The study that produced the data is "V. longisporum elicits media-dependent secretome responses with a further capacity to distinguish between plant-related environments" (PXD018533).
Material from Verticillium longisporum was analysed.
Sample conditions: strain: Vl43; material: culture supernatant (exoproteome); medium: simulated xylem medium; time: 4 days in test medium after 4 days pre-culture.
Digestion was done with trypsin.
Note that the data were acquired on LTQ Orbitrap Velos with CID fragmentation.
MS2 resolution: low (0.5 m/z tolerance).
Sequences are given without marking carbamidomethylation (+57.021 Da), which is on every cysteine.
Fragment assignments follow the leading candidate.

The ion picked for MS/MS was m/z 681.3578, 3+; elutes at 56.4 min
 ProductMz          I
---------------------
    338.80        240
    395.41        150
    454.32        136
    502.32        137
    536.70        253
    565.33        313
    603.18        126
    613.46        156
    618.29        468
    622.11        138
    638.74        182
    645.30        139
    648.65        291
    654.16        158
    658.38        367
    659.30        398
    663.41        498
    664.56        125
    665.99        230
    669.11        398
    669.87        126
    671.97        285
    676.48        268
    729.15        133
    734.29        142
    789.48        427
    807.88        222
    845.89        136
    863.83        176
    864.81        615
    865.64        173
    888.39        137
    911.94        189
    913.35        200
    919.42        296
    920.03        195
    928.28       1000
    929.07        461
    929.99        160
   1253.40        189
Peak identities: 676.48 is y6; 338.80 is y6²⁺; 789.48 is y7 +L; 395.41 is y7²⁺; 888.39 is y8 +V; 536.70 is y10²⁺ +PS; 565.33 is y11²⁺ +G; 622.11 is y12²⁺ +L; 928.28 is y17²⁺; 913.35 is b8; 658.38 is y6-H2O; 618.29 is b12-H2O²⁺
Matches:
1. SVFSDTYLGPSVLPAGYIR (high)
Molecular formula: C95H144N22O28 | Calculated mass: 2041.0520 Da | Precursor error: -0.2 ppm | Matched intensity: 38%